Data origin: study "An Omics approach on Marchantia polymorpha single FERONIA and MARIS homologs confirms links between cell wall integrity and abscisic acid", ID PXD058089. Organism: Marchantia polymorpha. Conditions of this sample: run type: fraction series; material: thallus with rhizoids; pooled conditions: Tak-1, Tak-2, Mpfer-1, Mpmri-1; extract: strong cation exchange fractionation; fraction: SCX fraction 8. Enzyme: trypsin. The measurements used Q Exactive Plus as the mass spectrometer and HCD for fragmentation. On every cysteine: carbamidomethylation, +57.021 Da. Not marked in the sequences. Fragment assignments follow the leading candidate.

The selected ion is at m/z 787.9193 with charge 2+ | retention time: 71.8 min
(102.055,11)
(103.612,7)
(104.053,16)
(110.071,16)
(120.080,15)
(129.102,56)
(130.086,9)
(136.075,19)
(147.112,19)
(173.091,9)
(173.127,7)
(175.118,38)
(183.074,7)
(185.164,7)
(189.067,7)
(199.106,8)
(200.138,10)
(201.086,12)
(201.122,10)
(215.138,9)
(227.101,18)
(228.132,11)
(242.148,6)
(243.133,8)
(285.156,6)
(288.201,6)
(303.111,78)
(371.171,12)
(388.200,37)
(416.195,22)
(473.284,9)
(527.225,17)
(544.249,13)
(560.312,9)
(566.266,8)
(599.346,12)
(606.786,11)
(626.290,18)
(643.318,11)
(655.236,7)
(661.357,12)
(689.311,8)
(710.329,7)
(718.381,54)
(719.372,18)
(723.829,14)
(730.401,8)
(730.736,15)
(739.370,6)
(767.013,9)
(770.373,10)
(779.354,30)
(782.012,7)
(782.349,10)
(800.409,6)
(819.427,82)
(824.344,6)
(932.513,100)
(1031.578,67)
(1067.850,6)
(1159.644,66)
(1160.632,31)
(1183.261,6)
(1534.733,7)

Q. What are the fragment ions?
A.
104.05,imm(M)
175.12,y_1
189.07,b_2
200.14,internal NI-CO
215.14,internal LT
228.13,internal NI
242.15,internal IQ
285.16,internal GNI
288.20,y_2
303.11,b_3
388.20,a_4
416.20,b_4
473.28,y_4
527.23,b_5-NH3
544.25,b_5
560.31,y_5
626.29,b_6-NH3
643.32,b_6
661.36,y_6
718.38,y_7
739.37,b_7-NH3
819.43,y_8
932.51,y_9
1031.58,y_10
1159.64,y_11

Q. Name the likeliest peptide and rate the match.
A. MGNIQVLTGTSGQIR
Confidence: very strong